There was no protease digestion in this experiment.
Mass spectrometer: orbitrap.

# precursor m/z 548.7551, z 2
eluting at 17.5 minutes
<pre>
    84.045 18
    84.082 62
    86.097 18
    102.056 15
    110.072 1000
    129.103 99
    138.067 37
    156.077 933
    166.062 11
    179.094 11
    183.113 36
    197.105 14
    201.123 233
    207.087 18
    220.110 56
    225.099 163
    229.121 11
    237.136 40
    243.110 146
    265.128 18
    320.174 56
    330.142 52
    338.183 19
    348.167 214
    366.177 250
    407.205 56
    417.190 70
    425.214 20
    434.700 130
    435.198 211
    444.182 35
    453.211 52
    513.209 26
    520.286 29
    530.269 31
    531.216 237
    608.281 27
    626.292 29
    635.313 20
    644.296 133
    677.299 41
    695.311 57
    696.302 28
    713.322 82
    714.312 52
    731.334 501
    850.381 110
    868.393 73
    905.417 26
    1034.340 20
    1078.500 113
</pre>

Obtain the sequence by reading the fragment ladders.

Neutral precursor mass: 1095.496 Da, from m/z 548.7551 at charge 2+.

y ladder as read from the C-terminus, with water plus a proton (19.018) as the base:
y1 156.077: +137.059 = H
y2 243.110: +87.033 = S
y3 330.142: +87.032 = S
y4 444.182: +114.040 = N
y5 531.216: +87.034 = S
y6 644.296: +113.080 = L/I
y7 731.334: +87.038 = S
y8 868.393: +137.059 = H
MH+ - last y ion: 228.11 = possibly D + L/I, or E + V, or M + P

b ladder (N-terminus first), start = proton (1.007):
b2 229.121: +228.114 = possibly D + L/I, or E + V
b3 366.177: +137.056 = H
b4 453.211: +87.034 = S

That gives <gap 228.114>HSLSNSSH; these steps do not settle the rest. Each L may be isoleucine.

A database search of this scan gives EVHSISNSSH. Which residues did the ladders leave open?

228.114 Da is EV, whose residues add up to 228.111.
Whole peptide: calculated 1095.495 Da, measured 1095.496.

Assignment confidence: secure
Interpreted peaks:
- immonium H, 110.07
- y1, 156.08
- y7, 731.33
- b3, 366.18
- y5, 531.22
- a2, 201.12
- b3-H2O, 348.17
- b4-H2O, 435.20
- y2-H2O, 225.10
- y2, 243.11
- y6, 644.30
- y8(2+), 434.70
- y8-H2O, 850.38
- y7-H2O, 713.32
- y8, 868.39
- y7-NH3, 714.31
- b4, 453.21
- y3, 330.14
- int. VH, 237.14
- y1-H2O, 138.07
- y4, 444.18
- y6-H2O, 626.29
- y5-H2O, 513.21
- a4, 425.21
- b6-H2O, 635.31
- a3, 338.18
- immonium L/I, 86.10
- immonium E-H2O, 84.05
- a1, 102.06
- b2, 229.12